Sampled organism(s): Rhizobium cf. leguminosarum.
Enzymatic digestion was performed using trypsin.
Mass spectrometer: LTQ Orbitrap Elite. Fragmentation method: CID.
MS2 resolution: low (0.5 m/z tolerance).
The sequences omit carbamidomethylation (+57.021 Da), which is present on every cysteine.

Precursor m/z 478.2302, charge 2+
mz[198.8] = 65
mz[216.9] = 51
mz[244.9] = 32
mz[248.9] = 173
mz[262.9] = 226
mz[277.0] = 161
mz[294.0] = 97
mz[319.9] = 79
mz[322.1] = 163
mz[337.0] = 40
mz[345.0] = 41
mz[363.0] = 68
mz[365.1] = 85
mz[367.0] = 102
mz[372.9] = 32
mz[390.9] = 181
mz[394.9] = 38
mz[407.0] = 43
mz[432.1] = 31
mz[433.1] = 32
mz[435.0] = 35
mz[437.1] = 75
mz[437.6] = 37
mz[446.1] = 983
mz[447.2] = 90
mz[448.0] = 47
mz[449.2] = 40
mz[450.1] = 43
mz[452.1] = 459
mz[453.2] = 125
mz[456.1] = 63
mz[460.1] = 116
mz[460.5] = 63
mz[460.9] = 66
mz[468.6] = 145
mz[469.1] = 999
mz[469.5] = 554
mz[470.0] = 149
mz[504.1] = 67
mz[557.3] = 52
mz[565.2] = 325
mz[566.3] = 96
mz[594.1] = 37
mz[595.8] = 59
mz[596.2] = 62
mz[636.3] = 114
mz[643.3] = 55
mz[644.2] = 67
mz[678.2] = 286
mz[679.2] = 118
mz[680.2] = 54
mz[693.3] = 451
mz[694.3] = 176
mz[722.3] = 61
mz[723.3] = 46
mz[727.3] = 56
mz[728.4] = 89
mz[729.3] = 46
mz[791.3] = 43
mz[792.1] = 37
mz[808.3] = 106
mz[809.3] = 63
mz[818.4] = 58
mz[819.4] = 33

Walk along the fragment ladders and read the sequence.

Precursor neutral mass is 954.446 Da (m/z 478.2302, charge state 2+).

The y series goes from the C-terminus, and its starting value is water plus a proton (19.018):
y2 294.0: +275.0 = a gap that could be C(+57.02) + D, or F + K/Q, or K/Q + M(+15.99)
y3 365.1: +71.1 = A
y4 452.1: +87.0 = S
y5 565.2: +113.1 = L/I
y6 636.3: +71.1 = A
y7 693.3: +57.0 = G
y8 808.3: +115.0 = D
From the last y ion to the whole peptide (MH+): 147.2 = a mass that would fit F, or M(+15.99)

Take a proton (1.007) as the start and read the b series from the N-terminus:
b2 262.9: +261.9 = a gap that could be D + F, or D + M(+15.99), or M + M, or V + Y
b3 319.9: +57.0 = G
b4 390.9: +71.0 = A
b5 504.1: +113.2 = L/I

Partial sequence: [147.2 Da]DGALSA[275.0 Da]. L = Leu or Ile.

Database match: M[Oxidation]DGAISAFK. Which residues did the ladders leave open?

- M[Oxidation]: calculated 147.035, observed 147.2
- FK: calculated 275.163, observed 275.0
The whole peptide comes to 954.448 Da, against 954.446 measured.

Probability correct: 0.99
Interpreted peaks:
469.1  parent-H2O++
452.1  y4+
693.3  y7+
565.2  y5+
262.9  b2+
390.9  b4+
694.3  y7+ iso1
277.0  y2-NH3+
453.2  y4+ iso1
636.3  y6+
808.3  y8+
294.0  y2+
566.3  y5+ iso1
365.1  y3+
319.9  b3+
363.0  a4+
644.2  b7-H2O+
504.1  b5+
244.9  b2-H2O+
372.9  b4-H2O+